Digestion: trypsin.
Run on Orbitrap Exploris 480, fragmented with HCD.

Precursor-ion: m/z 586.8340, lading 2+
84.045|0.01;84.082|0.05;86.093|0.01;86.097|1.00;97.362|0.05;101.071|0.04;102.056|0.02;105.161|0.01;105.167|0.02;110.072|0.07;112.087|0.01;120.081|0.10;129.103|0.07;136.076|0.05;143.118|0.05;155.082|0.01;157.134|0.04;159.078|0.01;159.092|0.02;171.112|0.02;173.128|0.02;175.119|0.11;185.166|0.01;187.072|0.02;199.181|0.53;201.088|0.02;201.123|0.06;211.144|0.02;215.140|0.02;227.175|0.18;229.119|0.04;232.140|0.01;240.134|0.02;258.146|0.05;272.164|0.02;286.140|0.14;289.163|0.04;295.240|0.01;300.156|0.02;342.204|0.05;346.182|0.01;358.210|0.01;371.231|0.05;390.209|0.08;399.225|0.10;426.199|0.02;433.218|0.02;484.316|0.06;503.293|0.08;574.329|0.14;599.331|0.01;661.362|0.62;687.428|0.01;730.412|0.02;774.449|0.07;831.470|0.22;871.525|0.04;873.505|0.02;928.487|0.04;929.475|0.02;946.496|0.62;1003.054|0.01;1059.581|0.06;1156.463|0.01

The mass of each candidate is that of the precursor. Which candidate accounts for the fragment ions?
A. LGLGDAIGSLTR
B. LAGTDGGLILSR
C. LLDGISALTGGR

Result: C, LLDGISALTGGR. The b and y ion matches total 3 for A, 2 for B and 14 for C.

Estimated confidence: high
Peak annotations: 86.097: imm(L/I), 112.087: imm(R-NH3), 143.118: internal GI-CO, 159.078: internal SA, 171.112: internal GI, 173.128: internal IS-CO, 175.119: y_1, 199.181: a_2, 201.123: internal IS, 215.140: internal LT, 227.175: b_2, 229.119: internal LD, 232.140: y_2, 240.134: internal GIS-H2O, 258.146: internal GIS, 286.140: internal LDG, 289.163: y_3, 342.204: b_3, 371.231: a_4, 390.209: y_4, 399.225: b_4, 503.293: y_5, 574.329: y_6, 661.362: y_7, 774.449: y_8, 831.470: y_9, 928.487: y_10-H2O, 929.475: y_10-NH3, 946.496: y_10, 1059.581: y_11